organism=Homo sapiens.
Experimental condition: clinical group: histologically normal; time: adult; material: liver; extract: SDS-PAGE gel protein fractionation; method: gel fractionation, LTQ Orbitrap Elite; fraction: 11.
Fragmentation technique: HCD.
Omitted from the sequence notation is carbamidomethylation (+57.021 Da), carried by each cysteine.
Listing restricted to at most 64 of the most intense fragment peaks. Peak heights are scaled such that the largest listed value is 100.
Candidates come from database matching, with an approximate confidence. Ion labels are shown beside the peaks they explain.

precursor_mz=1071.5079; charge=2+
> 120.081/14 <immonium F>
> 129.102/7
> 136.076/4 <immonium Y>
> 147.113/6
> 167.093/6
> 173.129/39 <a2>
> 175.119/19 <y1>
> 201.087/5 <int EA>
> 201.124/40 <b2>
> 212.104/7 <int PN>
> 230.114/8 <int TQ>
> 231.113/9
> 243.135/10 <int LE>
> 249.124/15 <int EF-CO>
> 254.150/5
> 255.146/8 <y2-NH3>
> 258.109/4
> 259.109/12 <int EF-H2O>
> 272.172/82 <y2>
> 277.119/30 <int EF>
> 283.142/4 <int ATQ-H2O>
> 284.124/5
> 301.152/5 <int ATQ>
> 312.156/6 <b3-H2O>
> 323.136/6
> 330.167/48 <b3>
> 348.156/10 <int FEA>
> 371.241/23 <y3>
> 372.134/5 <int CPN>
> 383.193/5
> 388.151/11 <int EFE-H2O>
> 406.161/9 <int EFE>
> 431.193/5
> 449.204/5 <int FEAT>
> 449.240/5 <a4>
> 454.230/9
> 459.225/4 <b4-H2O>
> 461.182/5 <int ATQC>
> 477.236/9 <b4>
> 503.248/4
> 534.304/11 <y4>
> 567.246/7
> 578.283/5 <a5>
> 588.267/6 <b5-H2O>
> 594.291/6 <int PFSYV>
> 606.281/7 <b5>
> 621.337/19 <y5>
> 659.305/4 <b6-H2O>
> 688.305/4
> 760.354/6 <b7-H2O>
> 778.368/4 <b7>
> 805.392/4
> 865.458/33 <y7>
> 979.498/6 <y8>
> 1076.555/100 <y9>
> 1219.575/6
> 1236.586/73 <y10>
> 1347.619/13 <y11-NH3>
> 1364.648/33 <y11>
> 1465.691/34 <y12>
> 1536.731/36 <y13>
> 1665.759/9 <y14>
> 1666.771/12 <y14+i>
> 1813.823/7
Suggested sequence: SLEFEATQCPNPFSYVPR, confident
Mods: only the fixed ones | Formula: C96H140N24O30S | Monoisotopic mass: 2140.9888 Da | Error: +5.8 ppm | Explained intensity: 90% | Protein match: UDP-glucuronosyltransferase 1A1 (UGT1A1, P22309) | Location: 178-195 | Species: Homo sapiens | Measured neutral mass: 2141.001 Da | Residues whose order the peaks leave open: S1-L2, P12-F13